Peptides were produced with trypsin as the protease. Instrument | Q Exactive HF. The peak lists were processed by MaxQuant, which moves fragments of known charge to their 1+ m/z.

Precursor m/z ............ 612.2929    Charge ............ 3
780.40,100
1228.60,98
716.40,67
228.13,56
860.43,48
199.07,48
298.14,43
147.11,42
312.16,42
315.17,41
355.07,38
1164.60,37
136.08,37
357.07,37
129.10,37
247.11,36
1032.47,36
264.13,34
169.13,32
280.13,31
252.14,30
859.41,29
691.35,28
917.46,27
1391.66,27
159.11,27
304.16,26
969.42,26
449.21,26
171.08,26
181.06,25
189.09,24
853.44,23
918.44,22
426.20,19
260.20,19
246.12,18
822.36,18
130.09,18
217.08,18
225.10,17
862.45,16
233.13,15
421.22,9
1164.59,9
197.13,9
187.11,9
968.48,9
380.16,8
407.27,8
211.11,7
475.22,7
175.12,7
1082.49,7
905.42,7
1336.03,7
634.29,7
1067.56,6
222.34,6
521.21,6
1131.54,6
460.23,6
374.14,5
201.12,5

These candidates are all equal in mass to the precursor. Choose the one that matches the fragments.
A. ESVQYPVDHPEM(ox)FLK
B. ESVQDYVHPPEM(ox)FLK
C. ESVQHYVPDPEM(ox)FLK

A (ESVQYPVDHPEM(ox)FLK).

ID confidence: 0.99
Interpreted peaks: 129.10 -> y1-H2O+ | 130.09 -> y1-NH3+ | 136.08 -> Y immonium | 147.11 -> y1+ | 189.09 -> a2+ | 199.07 -> b2-H2O+ | 217.08 -> b2+ | 260.20 -> y2+ | 298.14 -> b3-H2O+ | 312.16 -> int. PVD | 315.17 -> int. SVQ | 374.14 -> int. PEM(ox) | 407.27 -> y3+ | 426.20 -> b4-H2O+ | 449.21 -> int. PVDH | 475.22 -> int. YPVD | 521.21 -> int. PEM(ox)F | 634.29 -> int. PEM(ox)FL | 716.40 -> y6-CH4SO+ | 780.40 -> y6+ | 917.46 -> y7+ | 968.48 -> y8-CH4SO+ | 1032.47 -> y8+ | 1067.56 -> y9-CH4SO+ | 1131.54 -> y9+ | 1164.60 -> y10-CH4SO+ | 1228.60 -> y10+ | 1391.66 -> y11+